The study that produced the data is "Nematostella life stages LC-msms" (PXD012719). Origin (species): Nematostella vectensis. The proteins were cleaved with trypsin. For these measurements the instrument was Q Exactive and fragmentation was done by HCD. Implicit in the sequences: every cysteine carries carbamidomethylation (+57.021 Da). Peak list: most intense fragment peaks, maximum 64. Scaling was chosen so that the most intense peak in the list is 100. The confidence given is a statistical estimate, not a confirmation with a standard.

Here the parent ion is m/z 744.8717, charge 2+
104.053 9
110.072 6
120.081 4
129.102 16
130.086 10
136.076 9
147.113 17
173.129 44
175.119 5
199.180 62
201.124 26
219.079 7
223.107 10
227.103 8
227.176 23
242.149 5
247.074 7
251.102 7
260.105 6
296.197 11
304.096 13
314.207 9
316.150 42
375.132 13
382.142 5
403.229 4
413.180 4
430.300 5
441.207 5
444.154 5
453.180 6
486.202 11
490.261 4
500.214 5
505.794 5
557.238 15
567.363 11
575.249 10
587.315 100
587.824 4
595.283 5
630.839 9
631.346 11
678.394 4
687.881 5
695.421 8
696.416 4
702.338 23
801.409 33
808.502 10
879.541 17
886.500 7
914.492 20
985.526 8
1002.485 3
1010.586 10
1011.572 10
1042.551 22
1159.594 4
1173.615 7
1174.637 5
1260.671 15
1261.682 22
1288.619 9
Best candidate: SIDMGAIVDPSQQK (0.99)
Share of listed intensity explained: 57%; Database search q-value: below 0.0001; From protein: Aldehyde dehydrogenase domain-containing protein (NEMVEDRAFT_v1g235302, A7SDD6); Order not shown by the fragments: S1-I2
Explained peaks:
- 587.315: y5
- 173.129: a2
- 316.150: b3
- 801.409: y7
- 201.124: b2
- 702.338: y6
- 1042.551: y10
- 914.492: y8
- 147.113: y1
- 129.102: y1-H2O
- 557.238: b6-H2O
- 304.096: internal DMG
- 375.132: internal DMGA
- 486.202: b5-H2O
- 575.249: b6
- 130.086: y1-NH3
- 1288.619: y12
- 104.053: immonium M
- 985.526: y9
- 219.079: internal DM-CO
- 247.074: internal DM
- 260.105: internal MGA
- 441.207: internal PSQQ
- 242.149: internal GAI
- 490.261: y4
- 403.229: y3
Probably mixed in: IISYMAIQHGLIK, charge 2, m/z 743.92; its peaks: b2 227.176, b3 314.207, y4 430.300, y5 567.363, y6 695.421, y7 808.502, y8 879.541, y9 1010.586, y11 1260.671